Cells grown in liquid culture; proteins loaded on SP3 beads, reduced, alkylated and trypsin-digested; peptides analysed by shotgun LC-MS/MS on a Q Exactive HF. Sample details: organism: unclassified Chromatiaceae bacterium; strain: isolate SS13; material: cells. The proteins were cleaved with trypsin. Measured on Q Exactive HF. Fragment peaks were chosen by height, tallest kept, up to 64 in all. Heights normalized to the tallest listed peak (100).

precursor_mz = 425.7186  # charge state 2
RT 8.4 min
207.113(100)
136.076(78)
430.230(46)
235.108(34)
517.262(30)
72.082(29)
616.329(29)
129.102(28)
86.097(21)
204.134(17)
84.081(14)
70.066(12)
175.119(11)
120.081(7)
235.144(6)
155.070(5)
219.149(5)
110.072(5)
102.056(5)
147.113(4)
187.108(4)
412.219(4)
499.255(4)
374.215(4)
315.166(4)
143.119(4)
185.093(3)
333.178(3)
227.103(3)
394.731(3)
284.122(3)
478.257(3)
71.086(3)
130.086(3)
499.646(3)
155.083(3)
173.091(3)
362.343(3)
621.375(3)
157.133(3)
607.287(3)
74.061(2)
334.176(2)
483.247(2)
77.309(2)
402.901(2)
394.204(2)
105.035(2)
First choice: AYVSPEGK
Posterior probability: 99%
Mods: none; Molecular formula: C38H59N9O13; Measured neutral mass: 849.423 Da; Residues the ladder does not order: A1-Y2
What each peak is: a2 at 207.113, imm. Y at 136.076, y4 at 430.230, b2 at 235.108, y5 at 517.262, imm. V at 72.082, y6 at 616.329, y1-H2O at 129.102, y2 at 204.134, imm. K-NH3 at 84.081, imm. P at 70.066, imm. E at 102.056, y1 at 147.113, y2-NH3 at 187.108, y4-H2O at 412.219, y5-H2O at 499.255, y3-H2O at 315.166, int(SP) at 185.093, y3 at 333.178, int(PE) at 227.103, int(PEG) at 284.122, y1-NH3 at 130.086, b3 at 334.176